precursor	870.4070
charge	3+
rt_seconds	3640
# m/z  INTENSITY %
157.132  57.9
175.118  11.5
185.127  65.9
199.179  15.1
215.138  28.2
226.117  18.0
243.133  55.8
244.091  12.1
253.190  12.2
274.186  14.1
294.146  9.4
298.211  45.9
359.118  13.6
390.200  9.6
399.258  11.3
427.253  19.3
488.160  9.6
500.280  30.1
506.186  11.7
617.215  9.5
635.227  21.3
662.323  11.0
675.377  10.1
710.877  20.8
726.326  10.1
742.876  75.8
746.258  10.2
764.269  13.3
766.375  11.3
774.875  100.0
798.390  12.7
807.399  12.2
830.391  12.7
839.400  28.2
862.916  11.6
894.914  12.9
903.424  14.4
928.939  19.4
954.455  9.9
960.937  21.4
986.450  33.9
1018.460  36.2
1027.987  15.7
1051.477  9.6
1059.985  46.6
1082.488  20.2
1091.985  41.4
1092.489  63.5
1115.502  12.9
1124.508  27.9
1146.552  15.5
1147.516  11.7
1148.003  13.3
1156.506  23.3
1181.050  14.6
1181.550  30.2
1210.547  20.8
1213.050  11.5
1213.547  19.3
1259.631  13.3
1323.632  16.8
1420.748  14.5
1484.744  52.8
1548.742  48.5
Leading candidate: ALLEFDDQEPQLQNEIREM[+15.9949]M[+15.9949]K
How sure: 0.99
Other candidates: nothing close
Modified residues: oxidation on M19 and oxidation on M20; Chemical formula: C110H177N29O40S2; Mass error: -6.0 ppm; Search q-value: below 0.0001; Measured neutral mass: 2608.199 Da; Order taken from the database: A1-L2, Q8-E9, P10-Q11, N14-E15, R17-M19, M20-K21
Marked peaks:
a_2+: 157.132
b_2+: 185.127
int LE-CO: 215.138
int PQ: 226.117
int LE: 243.133
int DQ: 244.091
y_2+: 294.146
b_3+: 298.211
int DDQ: 359.118
int LEF: 390.200
a_4+: 399.258
b_4+: 427.253
int DDQE: 488.160
int FDDQ: 506.186
y_10++: 662.323
y_5+: 726.326
y_12-CH4SO++: 742.876
y_12++: 774.875
y_13-H2O++: 830.391
y_6+: 839.400
y_14-NH3++: 894.914
y_14++: 903.424
y_15-CH4SO++: 928.939
y_15++: 960.937
y_16-CH4SO++: 986.450
y_16++: 1018.460
y_17-CH4SO++: 1059.985
y_8+: 1082.488
y_17++: 1091.985
y_17++ 13C: 1092.489
y_18-CH4SO++: 1124.508
y_9-CH4SO+: 1146.552
y_18-NH3++: 1148.003
y_18++: 1156.506
y_19-CH4SO++: 1181.050
y_19-CH4SO++ 13C: 1181.550
y_9+: 1210.547
y_19++: 1213.050
y_19++ 13C: 1213.547
y_10-CH4SO+: 1259.631
y_10+: 1323.632
y_12-CH4SO+: 1484.744
y_12+: 1548.742

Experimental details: Proteins were subjected to digestion with trypsin. Fragmentation was carried out by HCD, with Orbitrap Fusion Lumos as the instrument.